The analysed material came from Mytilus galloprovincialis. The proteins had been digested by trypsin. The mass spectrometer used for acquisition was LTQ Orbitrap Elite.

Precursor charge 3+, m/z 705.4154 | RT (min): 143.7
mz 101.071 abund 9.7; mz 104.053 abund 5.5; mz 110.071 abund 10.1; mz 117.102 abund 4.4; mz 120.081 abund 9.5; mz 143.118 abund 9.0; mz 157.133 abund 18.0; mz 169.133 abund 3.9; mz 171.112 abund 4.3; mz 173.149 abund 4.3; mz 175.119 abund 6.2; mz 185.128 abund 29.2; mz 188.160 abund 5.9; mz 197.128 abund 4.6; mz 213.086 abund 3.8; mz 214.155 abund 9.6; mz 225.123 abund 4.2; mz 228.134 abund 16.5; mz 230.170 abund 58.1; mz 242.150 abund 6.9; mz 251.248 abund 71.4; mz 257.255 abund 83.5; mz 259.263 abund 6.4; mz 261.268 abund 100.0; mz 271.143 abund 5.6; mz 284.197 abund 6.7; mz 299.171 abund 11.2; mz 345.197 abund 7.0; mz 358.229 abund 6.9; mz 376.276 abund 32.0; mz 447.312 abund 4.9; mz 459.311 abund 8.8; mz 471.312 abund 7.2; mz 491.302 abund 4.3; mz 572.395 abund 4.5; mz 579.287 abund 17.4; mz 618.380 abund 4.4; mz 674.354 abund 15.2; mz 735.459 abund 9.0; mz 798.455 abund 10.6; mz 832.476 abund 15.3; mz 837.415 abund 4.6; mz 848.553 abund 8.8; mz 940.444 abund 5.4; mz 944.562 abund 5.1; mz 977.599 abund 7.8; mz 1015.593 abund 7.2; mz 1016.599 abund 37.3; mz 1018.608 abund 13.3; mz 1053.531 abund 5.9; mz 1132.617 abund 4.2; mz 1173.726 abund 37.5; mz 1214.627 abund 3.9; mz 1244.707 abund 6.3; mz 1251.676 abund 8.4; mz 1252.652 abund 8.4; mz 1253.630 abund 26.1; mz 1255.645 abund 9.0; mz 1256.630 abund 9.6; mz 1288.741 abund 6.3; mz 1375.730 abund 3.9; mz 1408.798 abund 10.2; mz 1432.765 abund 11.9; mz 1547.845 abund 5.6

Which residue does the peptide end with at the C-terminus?
K = lysine.

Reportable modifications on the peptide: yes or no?
Yes. Modification list: a TMT 6/10/11-plex tag on K13 and a TMT 6/10/11-plex tag on K15.

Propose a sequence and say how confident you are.
#1 LAVQLGMLDPVEK(tmt)DK(tmt) - very strong

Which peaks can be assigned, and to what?
* 376.276 = y(1)+
* 491.302 = y(2)+
* 848.553 = y(3)+
* 977.599 = y(4)+
* 1173.726 = y(6)+
* 1288.741 = y(7)+
* 185.128 = b(2)+
* 284.197 = b(3)+
* 157.133 = a(2)+
* 101.071 = Imm-Q
* 104.053 = Imm-M
* 230.170 = intact tag

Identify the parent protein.
Peroxiredoxin 6, 1-Cys peroxiredoxin (MGAL_10B004040, A0A8B6FA66), residues 114 to 128.

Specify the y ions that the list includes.
y1, y2, y3, y4, y6 and y7.

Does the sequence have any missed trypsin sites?
Cleavage was missed after K13, for a total of 1.